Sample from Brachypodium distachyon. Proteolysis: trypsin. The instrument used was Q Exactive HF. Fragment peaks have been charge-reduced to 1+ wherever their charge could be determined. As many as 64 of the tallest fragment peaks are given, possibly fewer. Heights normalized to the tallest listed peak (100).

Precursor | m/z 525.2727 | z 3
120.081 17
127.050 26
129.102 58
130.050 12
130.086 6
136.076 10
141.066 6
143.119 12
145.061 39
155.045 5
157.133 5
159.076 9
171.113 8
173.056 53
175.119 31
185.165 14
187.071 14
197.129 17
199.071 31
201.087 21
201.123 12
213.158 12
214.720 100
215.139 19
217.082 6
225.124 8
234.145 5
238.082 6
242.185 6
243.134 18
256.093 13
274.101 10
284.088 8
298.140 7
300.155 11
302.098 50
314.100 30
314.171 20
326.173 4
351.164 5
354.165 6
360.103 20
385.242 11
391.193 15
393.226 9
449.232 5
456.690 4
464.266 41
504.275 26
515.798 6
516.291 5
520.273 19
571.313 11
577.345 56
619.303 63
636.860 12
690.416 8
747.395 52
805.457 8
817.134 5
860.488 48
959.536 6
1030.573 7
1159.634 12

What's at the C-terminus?
R = arginine.

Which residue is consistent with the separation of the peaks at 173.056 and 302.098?
For a gap of 129.042, the match is glutamate (E), with residue mass 129.043.

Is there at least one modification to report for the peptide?
No.

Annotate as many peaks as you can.
175.119 [y(1) +R] | 391.193 [y(3) +SE] | 504.275 [y(4) +I] | 619.303 [y(5) +D] | 747.395 [y(6) +K] | 860.488 [y(7) +L] | 959.536 [y(8) +V] | 1030.573 [y(9) +A] | 515.798 [y(9)++] | 1159.634 [y(10) +E] | 636.860 [y(11)++ +I] | 173.056 [b(2) +DG] | 302.098 [b(3) +E] | 571.313 [y(10)-H2O++] | 155.045 [b(2)-H2O] | 284.088 [b(3)-H2O] | 145.061 [a(2)] | 274.101 [a(3)] | 300.155 [internal GEI] | 314.171 [internal IEA]

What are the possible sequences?
DGEIEAVLKDISER
Est. probability: 99%

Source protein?
Protein THYLAKOID FORMATION1, chloroplastic (LOC100839581, A0A0Q3RRV6), residues 170 to 183.

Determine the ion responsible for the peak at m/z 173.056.
The identity of the m/z 173.056 peak is b(2): the first 2 residues (DG), charge 1+.

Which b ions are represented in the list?
b2 and b3.